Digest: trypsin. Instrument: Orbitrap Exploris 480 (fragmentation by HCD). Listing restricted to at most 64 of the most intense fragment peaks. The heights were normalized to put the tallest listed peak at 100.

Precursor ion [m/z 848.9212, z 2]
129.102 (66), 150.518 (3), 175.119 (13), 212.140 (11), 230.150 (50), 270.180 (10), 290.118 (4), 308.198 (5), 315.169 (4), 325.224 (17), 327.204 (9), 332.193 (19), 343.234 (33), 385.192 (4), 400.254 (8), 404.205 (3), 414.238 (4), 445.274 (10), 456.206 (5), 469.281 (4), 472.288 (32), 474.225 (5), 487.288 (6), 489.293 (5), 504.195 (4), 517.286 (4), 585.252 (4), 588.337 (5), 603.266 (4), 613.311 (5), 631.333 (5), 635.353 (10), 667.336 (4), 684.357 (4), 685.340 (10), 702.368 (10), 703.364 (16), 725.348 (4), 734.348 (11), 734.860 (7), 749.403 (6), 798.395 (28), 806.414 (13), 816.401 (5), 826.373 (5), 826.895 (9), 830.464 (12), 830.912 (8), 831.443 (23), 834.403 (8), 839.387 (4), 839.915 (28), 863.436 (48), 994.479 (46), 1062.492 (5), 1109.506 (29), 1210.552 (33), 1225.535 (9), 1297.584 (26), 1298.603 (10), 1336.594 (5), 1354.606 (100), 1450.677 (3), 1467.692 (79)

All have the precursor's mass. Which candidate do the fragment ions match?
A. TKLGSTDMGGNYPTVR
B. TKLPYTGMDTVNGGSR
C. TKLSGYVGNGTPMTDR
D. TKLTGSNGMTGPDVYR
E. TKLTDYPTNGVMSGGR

Option A, TKLGSTDMGGNYPTVR.

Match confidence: confident, 99%
Fragment annotation: 175.119 is y1 | 212.140 is b2-H2O | 230.150 is b2 | 325.224 is b3-H2O | 343.234 is b3 | 400.254 is b4 | 469.281 is b5-H2O | 472.288 is y4 | 487.288 is b5 | 588.337 is b6 | 635.353 is y5 | 703.364 is b7 | 725.348 is y14-H2O++ | 734.348 is y14++ | 798.395 is y15++ | 806.414 is y7 | 834.403 is b8 | 839.915 is precursor-H2O++ | 863.436 is y8 | 994.479 is y9 | 1062.492 is b11 | 1109.506 is y10 | 1210.552 is y11 | 1297.584 is y12 | 1336.594 is y13-H2O | 1354.606 is y13 | 1467.692 is y14